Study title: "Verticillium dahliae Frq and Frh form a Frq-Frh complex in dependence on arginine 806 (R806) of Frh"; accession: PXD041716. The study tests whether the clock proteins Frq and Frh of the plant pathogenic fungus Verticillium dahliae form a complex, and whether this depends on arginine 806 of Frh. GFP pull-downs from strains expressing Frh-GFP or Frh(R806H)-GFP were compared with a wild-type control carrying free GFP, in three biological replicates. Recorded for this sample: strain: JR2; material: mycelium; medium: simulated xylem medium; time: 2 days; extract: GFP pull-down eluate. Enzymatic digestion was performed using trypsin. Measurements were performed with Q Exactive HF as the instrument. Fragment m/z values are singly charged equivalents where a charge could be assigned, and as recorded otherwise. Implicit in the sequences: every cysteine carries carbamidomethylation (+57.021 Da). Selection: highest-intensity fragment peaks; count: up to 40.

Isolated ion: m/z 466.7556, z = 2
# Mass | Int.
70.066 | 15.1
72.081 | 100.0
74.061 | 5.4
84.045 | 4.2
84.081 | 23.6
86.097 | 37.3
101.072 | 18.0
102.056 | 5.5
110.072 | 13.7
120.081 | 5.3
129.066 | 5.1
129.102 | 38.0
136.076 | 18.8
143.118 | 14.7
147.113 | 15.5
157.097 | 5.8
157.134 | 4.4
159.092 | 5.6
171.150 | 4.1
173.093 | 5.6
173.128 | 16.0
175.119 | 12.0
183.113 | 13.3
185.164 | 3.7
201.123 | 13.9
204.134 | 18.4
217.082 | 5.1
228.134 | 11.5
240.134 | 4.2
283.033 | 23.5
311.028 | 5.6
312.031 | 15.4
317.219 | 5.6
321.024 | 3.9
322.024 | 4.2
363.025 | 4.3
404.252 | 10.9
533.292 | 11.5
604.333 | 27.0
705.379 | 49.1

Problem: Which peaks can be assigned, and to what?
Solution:
- y_1 +K, 147.113
- y_2 +G, 204.134
- y_3 +L, 317.219
- y_4 +S, 404.252
- y_5 +E, 533.292
- y_6 +A, 604.333
- y_7 +T, 705.379
- b_2 +AG, 129.066
- b_3 +V, 228.134
- y_1-H2O, 129.102
- a_2, 101.072
- GV internal, 157.097
- TA internal, 173.093
- VT-CO internal, 173.128
- VT-H2O internal, 183.113
- VT internal, 201.123
- ES internal, 217.082
- imm(V), 72.081
- imm(T), 74.061
- imm(E-H2O), 84.045
- imm(K-NH3), 84.081
- imm(L/I), 86.097
- imm(E), 102.056

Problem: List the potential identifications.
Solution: AGVTAESLGK
Match confidence: 0.99